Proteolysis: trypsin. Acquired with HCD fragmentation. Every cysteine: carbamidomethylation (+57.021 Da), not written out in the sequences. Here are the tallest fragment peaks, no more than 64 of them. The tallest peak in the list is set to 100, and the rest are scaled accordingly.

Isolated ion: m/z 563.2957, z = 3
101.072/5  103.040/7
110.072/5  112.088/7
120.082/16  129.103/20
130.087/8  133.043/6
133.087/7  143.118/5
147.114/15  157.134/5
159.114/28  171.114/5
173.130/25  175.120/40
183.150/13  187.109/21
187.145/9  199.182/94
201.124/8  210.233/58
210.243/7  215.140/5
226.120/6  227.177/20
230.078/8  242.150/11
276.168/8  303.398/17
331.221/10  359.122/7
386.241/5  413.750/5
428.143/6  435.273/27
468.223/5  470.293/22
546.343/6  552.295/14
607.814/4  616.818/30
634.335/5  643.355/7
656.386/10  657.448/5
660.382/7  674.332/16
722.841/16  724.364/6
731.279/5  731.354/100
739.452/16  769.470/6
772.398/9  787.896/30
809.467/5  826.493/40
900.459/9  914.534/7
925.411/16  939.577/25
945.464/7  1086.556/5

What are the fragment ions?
{"175.120": "y1 +R", "331.221": "y2 +R", "660.382": "y5 +SLE", "552.295": "y9(2+)", "616.818": "y10(2+) +E", "674.332": "y11(2+) +D", "731.354": "y12(2+) +N", "787.896": "y13(2+) +I", "227.177": "b2 +II", "643.355": "y5-NH3", "772.398": "y6-NH3", "900.459": "y7-NH3", "1086.556": "y9-NH3", "607.814": "y10-H2O(2+)", "722.841": "y12-NH3(2+)", "199.182": "a2", "159.114": "int. SV-CO", "173.130": "int. SL-CO", "187.109": "int. SV", "201.124": "int. SL", "230.078": "int. ND", "359.122": "int. NDE", "101.072": "imm(Q)", "112.088": "imm(R-NH3)"}

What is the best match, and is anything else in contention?
IINDESVQESLERR (0.99)

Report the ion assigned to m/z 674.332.
m/z 674.332 is labelled y11(2+), which refers to the last 11 residues (DESVQESLERR), charge 2+.

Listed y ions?
y1, y2, y5, y9, y10, y11, y12 and y13.

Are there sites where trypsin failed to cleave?
1: after R13.